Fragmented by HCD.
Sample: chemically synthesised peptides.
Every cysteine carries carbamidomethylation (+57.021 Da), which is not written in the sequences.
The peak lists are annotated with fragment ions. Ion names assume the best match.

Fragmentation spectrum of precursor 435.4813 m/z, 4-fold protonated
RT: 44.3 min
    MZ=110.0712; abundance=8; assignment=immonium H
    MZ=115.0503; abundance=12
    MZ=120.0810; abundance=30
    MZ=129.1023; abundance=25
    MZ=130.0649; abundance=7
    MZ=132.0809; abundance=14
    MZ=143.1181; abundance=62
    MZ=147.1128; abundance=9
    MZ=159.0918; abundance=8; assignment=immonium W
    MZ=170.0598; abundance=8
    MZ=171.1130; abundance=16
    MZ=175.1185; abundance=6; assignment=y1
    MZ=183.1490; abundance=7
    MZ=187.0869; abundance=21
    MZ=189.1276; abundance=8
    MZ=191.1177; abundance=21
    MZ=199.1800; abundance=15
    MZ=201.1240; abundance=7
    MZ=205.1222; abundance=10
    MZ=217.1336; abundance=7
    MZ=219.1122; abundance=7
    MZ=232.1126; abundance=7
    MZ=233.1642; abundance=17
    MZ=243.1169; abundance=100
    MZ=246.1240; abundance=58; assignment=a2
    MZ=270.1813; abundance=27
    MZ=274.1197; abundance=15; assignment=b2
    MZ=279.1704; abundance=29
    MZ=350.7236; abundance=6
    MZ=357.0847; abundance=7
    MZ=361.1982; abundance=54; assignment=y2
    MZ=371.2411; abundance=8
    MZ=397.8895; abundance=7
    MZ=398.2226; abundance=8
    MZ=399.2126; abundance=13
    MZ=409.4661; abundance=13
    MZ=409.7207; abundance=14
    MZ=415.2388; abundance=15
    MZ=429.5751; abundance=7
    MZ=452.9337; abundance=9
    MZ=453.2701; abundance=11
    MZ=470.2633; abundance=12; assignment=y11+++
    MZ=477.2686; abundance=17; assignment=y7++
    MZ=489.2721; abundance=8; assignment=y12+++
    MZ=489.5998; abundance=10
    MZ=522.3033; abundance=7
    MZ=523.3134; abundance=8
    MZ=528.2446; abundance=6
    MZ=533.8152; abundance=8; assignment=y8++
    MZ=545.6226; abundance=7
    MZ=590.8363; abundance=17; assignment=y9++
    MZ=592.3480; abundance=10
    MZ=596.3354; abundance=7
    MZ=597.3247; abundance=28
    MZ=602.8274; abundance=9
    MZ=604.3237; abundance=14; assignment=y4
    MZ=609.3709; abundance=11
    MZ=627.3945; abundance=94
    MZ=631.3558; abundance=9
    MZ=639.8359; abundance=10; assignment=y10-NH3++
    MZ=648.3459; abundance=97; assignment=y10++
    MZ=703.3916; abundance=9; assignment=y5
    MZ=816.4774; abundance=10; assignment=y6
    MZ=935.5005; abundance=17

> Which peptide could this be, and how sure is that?
1) SWGLDNLHLVKDWR, 99%

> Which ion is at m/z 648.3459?
m/z 648.3459 is assigned as y10++, that is, the last 10 residues (DNLHLVKDWR), charge 2+.

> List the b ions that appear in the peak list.
b2.

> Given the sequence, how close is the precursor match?
Compared with the calculated m/z (435.4810), the error amounts to +0.6 ppm.